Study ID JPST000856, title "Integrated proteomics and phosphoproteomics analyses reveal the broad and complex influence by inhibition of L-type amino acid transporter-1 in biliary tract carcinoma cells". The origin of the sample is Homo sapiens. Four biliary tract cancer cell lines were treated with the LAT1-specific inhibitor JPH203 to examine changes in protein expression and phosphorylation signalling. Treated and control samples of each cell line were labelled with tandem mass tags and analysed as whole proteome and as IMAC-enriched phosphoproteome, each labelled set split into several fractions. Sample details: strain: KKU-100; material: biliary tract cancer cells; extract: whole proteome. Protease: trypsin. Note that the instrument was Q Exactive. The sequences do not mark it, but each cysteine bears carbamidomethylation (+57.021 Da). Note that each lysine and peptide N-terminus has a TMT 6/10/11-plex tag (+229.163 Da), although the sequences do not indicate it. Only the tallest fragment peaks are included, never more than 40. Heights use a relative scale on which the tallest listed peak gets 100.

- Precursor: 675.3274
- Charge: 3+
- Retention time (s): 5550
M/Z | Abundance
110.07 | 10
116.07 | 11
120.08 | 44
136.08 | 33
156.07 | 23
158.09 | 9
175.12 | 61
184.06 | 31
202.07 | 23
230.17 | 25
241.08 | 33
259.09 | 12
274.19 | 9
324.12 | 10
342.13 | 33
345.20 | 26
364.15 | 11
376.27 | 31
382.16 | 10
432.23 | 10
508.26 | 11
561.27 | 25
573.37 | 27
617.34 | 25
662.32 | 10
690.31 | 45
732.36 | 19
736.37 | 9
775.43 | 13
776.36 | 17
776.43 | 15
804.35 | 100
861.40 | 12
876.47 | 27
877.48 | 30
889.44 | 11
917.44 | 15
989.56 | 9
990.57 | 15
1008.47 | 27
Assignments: 175.12 y1; 617.34 y5; 732.36 y6; 861.40 y7; 1008.47 y8; 345.20 b1; 432.23 b2; 561.27 b3; 690.31 b4; 804.35 b5; 917.44 b6; 158.09 y1-NH3; 662.32 a4; 776.36 a5; 889.44 a6; 241.08 internal EE-H2O; 259.09 internal EE; 120.08 immonium F; 230.17 cleaved tag
Proposed peptides: {"DSEENIVFEDNLQSR": "99%"}
Modifications: only the fixed ones | Mass error: -4.6 ppm | Protein's organism: Homo sapiens | Measured neutral mass: 2022.960 Da | Order not shown by the fragments: N11-S14